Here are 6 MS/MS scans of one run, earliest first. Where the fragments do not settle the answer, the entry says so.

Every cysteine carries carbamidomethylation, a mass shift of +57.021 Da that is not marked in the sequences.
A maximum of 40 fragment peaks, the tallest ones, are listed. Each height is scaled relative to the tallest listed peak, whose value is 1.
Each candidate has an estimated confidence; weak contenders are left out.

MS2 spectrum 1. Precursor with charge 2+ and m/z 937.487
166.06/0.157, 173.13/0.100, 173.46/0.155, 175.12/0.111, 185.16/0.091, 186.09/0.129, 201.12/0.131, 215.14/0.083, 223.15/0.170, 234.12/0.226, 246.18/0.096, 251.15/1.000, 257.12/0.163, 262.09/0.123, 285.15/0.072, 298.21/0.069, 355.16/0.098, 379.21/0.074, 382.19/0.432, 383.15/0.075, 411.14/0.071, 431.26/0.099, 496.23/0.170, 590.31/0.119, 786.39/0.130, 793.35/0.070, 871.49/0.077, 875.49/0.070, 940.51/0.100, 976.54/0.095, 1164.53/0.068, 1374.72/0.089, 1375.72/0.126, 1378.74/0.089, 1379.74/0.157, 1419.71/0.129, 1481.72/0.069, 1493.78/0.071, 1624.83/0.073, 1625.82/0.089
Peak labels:
| m/z | ion |
|---|---|
| 590.31 | y5 |
| 871.49 | y8 +PAI |
| 1481.72 | b15 |
| 383.15 | b4-H2O |
Peptide: ADVDSIDGLNPAISIDQK isolated at M+3
Estimated probability: 0.55
Could also be: HIQNM[Oxidation]SEIKTDVGRAR isolated at M+3 (prob. 0.20); anything else (prob. 0.25)
More than one sequence is compatible with the scan.
Neutral mass: 1872.959 Da (M+3 peak)

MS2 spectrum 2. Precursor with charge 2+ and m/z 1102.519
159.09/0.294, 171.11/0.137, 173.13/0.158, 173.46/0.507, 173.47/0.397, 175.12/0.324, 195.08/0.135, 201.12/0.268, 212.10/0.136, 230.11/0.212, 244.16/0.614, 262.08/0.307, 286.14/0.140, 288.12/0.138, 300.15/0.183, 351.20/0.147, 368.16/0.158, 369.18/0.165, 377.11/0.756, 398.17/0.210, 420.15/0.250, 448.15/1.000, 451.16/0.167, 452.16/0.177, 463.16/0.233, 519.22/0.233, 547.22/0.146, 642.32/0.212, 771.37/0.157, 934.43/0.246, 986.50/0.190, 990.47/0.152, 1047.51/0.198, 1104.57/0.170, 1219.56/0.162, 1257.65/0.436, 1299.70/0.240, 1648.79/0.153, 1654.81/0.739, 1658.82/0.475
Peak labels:
| m/z | ion |
|---|---|
| 351.20 | y3 +FGK |
| 642.32 | y6 +YGA |
| 771.37 | y7 +E |
| 934.43 | y8 +Y |
| 1047.51 | y9 +L |
| 1257.65 | y11 +PI |
| 1654.81 | y15 |
| 262.08 | b2 +CT |
| 377.11 | b3 +D |
| 448.15 | b4 +A |
| 547.22 | b5 +V |
| 420.15 | a4 |
| 519.22 | a5 |
| 286.14 | int DAV |
| 288.12 | int TDA |
| 398.17 | int PDNA |
Peptide: CTDAVPDNAPILYEYGAFGK isolated at M+3
Estimated probability: 0.99
Could also be: n/a
Theoretical neutral mass: 2200.0147 Da
Neutral mass: 2203.023 Da (M+3 peak)

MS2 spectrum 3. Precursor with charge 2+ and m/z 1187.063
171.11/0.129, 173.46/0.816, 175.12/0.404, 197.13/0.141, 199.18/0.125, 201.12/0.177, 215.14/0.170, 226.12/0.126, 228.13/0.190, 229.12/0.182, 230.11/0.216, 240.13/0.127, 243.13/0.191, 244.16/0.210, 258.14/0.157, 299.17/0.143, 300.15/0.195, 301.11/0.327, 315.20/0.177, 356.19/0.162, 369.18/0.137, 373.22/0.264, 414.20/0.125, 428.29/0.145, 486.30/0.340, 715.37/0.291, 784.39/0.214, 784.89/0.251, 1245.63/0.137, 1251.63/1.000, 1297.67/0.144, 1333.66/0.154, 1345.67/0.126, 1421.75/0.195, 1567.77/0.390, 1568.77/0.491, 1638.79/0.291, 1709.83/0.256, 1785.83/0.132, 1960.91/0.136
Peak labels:
| m/z | ion |
|---|---|
| 373.22 | y3 +PSR[Methyl] |
| 486.30 | y4 +I |
| 715.37 | y7 +GGD |
| 1251.63 | y11 |
| 1421.75 | y13 +GL |
| 1638.79 | y15 +GC |
| 1709.83 | y16 +A |
| 301.11 | b3 +GQD |
| 414.20 | b4 +I |
| 356.19 | y3-NH3 |
| 228.13 | int IGG |
Peptide: GQDISYAGCGLPYYIGGDIPSR[Methyl]
Estimated probability: 0.35
Could also be: anything else (prob. 0.65)
Neutral mass: 2372.111 Da

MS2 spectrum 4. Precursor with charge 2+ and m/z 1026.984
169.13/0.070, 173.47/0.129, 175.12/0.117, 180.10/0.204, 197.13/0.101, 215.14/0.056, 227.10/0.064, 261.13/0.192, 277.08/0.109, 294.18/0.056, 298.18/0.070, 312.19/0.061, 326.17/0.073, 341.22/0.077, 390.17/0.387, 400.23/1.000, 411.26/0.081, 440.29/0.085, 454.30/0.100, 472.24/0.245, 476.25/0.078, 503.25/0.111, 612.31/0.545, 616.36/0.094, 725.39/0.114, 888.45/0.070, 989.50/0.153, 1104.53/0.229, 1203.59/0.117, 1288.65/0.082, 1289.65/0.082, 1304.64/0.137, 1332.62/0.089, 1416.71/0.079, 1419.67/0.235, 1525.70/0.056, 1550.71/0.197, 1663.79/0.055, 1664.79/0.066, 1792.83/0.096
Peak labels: nothing assigned
Peptide: not identified
Neutral mass: 2051.953 Da

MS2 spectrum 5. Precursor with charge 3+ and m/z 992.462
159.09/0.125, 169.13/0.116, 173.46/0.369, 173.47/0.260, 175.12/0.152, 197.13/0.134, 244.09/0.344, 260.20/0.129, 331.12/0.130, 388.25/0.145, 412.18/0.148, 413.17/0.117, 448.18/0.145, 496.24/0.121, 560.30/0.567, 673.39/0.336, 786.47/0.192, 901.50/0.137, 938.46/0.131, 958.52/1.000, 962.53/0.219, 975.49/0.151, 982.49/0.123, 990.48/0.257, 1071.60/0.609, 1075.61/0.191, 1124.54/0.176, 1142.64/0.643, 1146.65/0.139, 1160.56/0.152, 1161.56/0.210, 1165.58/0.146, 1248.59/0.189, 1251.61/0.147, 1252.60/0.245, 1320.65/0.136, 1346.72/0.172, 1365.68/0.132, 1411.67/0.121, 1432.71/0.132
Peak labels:
| m/z | ion |
|---|---|
| 260.20 | y2 +LK |
| 388.25 | y3 +Q |
| 560.30 | y5 +GD |
| 673.39 | y6 +I |
| 786.47 | y7 +I |
| 901.50 | y8 +D |
| 958.52 | y9 +G |
| 1071.60 | y10 +L |
| 1142.64 | y11 +A |
| 1346.72 | y13 +GF |
| 244.09 | b2 +QD |
| 331.12 | b3 +S |
| 412.18 | b4-H2O |
| 413.17 | b4-NH3 |
Peptide: QDSVADKYM[Oxidation]NDNDNGFALGDIIGDQLK isolated at M+3
Estimated probability: 0.90
Could also be: n/a
Theoretical neutral mass: 2971.3505 Da
Neutral mass: 2974.364 Da (M+3 peak)

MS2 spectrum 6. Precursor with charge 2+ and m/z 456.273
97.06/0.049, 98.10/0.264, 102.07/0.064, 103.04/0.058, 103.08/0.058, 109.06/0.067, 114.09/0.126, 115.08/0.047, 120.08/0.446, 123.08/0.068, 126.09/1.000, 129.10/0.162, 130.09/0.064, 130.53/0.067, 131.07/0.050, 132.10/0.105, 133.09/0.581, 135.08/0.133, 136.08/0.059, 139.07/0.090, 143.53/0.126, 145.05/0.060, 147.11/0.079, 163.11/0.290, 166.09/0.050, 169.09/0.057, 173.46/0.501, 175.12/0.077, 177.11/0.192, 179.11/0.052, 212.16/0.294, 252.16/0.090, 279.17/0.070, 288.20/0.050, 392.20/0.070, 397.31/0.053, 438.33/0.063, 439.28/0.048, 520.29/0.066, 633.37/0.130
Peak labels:
| m/z | ion |
|---|---|
| 132.10 | y1 +L |
| 279.17 | y2 +F |
| 520.29 | b4 |
| 633.37 | b5 +I |
| 114.09 | y1-H2O |
| 120.08 | immonium F |
Peptide: KPFFIFL
Estimated probability: 0.45
Could also be: anything else (prob. 0.55)
Neutral mass: 910.531 Da

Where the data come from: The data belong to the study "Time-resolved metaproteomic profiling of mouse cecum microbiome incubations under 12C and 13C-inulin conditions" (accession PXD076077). Cecal microbial cells incubated anaerobically at 37 °C in 10-fold diluted Gifu medium with 4 g/l inulin or U-13C-inulin; proteins trypsin-digested; label-free DDA LC-MS/MS on Orbitrap Fusion. The protease here was trypsin. MS2 spectra: HCD, acquired on Orbitrap Fusion.